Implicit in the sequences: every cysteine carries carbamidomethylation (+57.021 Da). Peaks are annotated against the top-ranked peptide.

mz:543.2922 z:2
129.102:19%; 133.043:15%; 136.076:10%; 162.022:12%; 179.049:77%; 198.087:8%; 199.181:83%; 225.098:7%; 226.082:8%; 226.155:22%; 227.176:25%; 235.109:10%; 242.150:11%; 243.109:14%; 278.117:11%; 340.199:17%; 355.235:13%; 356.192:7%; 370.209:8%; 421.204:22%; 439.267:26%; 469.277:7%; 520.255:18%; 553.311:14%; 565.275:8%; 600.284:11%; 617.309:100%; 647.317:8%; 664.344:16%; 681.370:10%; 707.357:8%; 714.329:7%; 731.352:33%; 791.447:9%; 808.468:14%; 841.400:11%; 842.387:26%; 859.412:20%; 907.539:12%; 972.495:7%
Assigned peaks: imm. C(cam) 133.043 | y_1 179.049 | a_2 199.181 | PK internal 226.155 | b_2 227.176 | LQ internal 242.150 | QN internal 243.109 | y_2 278.117 | NPK internal 340.199 | b_3 355.235 | LQN internal 356.192 | PKNV internal 439.267 | b_4 469.277 | y_4 520.255 | y_5-NH3 600.284 | y_5 617.309 | y_6-NH3 714.329 | y_6 731.352 | b_7-NH3 791.447 | b_7 808.468 | y_7-NH3 842.387 | y_7 859.412 | b_8 907.539 | y_8 972.495
Peptide: LLQNPKNVC
Conf.: confident
Monoisotopic mass: 1084.5699 Da | Error: -0.1 ppm | Explained intensity: 77% | Bond coverage: 7 of 8 | Taxon: Homo sapiens | Precursor neutral mass: 1084.570 Da | Specificity: one end was not made by the enzyme | Stretches of unproven order: K6-N7

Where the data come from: Organism of origin: Homo sapiens. Protein digestion was performed with chymotrypsin. Note that the data were acquired on Orbitrap Eclipse with HCD fragmentation.